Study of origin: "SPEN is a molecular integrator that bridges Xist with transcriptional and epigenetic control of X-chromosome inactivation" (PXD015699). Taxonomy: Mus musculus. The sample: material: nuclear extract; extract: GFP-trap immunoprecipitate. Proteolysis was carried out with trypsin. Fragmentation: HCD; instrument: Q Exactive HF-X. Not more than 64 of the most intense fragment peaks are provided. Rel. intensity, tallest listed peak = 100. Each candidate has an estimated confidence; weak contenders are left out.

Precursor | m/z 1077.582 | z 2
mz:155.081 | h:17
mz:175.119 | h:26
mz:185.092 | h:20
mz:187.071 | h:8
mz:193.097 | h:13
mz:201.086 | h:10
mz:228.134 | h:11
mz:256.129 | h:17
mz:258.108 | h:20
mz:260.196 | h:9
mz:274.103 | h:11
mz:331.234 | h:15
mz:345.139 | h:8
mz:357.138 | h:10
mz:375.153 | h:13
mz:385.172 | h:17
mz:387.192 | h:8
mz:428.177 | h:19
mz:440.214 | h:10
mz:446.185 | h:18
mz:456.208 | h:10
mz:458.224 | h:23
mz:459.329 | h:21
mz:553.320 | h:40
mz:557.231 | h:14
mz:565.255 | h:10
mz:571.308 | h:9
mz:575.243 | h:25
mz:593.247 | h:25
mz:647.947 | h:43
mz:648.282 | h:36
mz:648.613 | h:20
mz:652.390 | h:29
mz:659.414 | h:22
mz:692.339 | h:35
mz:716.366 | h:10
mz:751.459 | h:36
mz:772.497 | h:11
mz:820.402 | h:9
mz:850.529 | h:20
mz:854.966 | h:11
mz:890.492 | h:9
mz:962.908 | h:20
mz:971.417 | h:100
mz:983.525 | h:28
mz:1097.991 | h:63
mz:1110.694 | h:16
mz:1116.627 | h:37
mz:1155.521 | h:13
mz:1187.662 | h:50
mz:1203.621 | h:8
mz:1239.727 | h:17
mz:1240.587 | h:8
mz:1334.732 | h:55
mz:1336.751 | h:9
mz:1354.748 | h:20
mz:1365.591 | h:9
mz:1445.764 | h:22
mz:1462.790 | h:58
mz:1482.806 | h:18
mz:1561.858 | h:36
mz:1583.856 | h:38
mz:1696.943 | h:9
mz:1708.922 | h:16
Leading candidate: LASGEITQDEFLVVVHQIR
Certainty: 99%
PTMs: none
Matched intensity: 23%
Cleavages seen: 10 of 18
Organism: Mus musculus
Neutral mass: 2153.149 Da
Peak identities: 175.119 -> y1 | 274.103 -> internal SGE | 345.139 -> internal TQD | 440.214 -> b5-H2O | 458.224 -> b5 | 553.320 -> y4 | 571.308 -> b6 | 652.390 -> y5 | 751.459 -> y6 | 850.529 -> y7 | 1239.727 -> y10 | 1336.751 -> y11-H2O | 1354.748 -> y11 | 1482.806 -> y12 | 1583.856 -> y13 | 1696.943 -> y14
Apparently also in the isolation window: STGEAFVQFASQEIAEKALK (2+), giving 260.196 -> y2 | 331.234 -> y3 | 375.153 -> b4 | 446.185 -> b5 | 459.329 -> y4 | 659.414 -> y6 | 772.497 -> y7 | 1116.627 -> y10 | 1187.662 -> y11 | 1334.732 -> y12 | 1462.790 -> y13 | 1561.858 -> y14 | 1708.922 -> y15